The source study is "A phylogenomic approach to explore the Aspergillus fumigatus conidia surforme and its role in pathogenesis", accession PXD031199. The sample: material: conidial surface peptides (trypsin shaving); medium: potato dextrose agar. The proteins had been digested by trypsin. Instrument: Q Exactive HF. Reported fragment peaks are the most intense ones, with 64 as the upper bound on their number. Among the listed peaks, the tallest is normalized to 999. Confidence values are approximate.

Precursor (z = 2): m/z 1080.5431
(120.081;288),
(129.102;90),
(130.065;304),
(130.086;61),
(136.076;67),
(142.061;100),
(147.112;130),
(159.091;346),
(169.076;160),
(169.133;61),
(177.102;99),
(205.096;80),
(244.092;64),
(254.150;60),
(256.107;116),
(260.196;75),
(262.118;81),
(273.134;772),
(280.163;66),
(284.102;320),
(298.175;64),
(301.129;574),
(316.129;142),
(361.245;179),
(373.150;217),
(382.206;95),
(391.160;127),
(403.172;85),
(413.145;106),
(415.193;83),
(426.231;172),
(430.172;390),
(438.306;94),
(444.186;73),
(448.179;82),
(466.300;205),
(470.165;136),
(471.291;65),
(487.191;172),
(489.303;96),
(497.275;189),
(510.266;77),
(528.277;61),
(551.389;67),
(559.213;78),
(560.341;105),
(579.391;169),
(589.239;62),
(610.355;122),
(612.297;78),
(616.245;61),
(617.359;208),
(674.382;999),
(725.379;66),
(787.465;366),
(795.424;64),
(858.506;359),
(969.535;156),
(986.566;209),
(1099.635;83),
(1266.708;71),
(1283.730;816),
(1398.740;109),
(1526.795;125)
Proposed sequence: NWEGFGADPSLQAIGGAQTIK
Certainty: 0.99
Mods: none
Share of listed intensity explained: 79%
Cleavages seen: 17 of 20
Order taken from the database: N1-W2, G6-A7, P9-S10
Identified fragments:
120.081	imm. F
129.102	y1-H2O
130.086	y1-NH3
147.112	y1
159.091	imm. W
177.102	GF-CO internal
205.096	GF internal
244.092	GAD internal
260.196	y2
262.118	GFG internal
273.134	a2
280.163	PSL-H2O internal
284.102	b2-NH3
298.175	PSL internal
301.129	b2
316.129	WE internal
361.245	y3
373.150	WEG internal
391.160	EGFG internal
413.145	b3-NH3
426.231	PSLQ internal
430.172	b3
470.165	b4-NH3
471.291	y4-H2O
487.191	b4
489.303	y4
497.275	PSLQA internal
560.341	y5
610.355	PSLQAI internal
616.245	b5-H2O
617.359	y6
674.382	y7
787.465	y8
858.506	y9
969.535	y10-NH3
986.566	y10
1099.635	y11
1266.708	y13-NH3
1283.730	y13
1398.740	y14
1526.795	y16